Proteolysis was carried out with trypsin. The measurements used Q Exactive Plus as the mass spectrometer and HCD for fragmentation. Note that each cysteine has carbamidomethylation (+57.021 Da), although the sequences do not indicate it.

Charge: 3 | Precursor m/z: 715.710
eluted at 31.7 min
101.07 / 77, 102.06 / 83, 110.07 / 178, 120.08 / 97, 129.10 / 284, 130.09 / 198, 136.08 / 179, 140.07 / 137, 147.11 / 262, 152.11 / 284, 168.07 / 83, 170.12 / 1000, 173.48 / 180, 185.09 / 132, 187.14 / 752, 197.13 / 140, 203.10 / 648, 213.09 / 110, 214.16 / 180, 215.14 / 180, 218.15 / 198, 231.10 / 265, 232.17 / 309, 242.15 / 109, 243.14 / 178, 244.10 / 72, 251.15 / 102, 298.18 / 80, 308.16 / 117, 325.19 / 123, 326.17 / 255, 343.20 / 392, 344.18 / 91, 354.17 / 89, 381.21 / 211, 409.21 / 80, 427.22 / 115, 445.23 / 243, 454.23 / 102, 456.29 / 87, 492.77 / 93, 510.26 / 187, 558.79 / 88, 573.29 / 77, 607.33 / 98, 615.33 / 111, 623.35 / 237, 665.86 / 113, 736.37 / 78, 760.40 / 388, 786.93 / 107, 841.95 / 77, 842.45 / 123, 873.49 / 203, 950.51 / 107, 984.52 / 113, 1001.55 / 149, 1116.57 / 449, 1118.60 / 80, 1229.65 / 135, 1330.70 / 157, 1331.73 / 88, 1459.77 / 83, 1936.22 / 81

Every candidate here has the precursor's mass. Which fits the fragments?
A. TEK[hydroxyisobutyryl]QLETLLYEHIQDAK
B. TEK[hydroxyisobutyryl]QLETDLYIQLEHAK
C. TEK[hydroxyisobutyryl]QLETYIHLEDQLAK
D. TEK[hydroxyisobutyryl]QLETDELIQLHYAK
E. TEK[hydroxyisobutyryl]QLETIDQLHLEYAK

Best fit: E

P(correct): 90%
Assignments: 101.07 imm(Q), 102.06 imm(E), 110.07 imm(H), 129.10 y1-H2O, 130.09 y1-NH3, 136.08 imm(Y), 147.11 y1, 187.14 int. TI-CO, 197.13 int. TI-H2O, 203.10 a2, 213.09 b2-H2O, 214.16 int. QL-CO, 215.14 int. TI, 218.15 y2, 231.10 b2, 242.15 int. QL, 243.14 int. LE, 244.10 int. DQ, 251.15 int. LH, 326.17 int. EK[hydroxyisobutyryl]-H2O, 343.20 int. K[hydroxyisobutyryl]Q, 344.18 int. EK[hydroxyisobutyryl], 381.21 y3, 427.22 b3-H2O, 445.23 b3, 456.29 int. K[hydroxyisobutyryl]QL, 492.77 y8-NH3²⁺, 510.26 y4, 558.79 y9²⁺, 573.29 b4, 615.33 y10²⁺, 623.35 y5, 665.86 y11²⁺, 760.40 y6, 786.93 y13²⁺, 841.95 y14-H2O²⁺, 842.45 y14-NH3²⁺, 873.49 y7, 984.52 y8-NH3, 1001.55 y8, 1116.57 y9, 1229.65 y10, 1330.70 y11, 1459.77 y12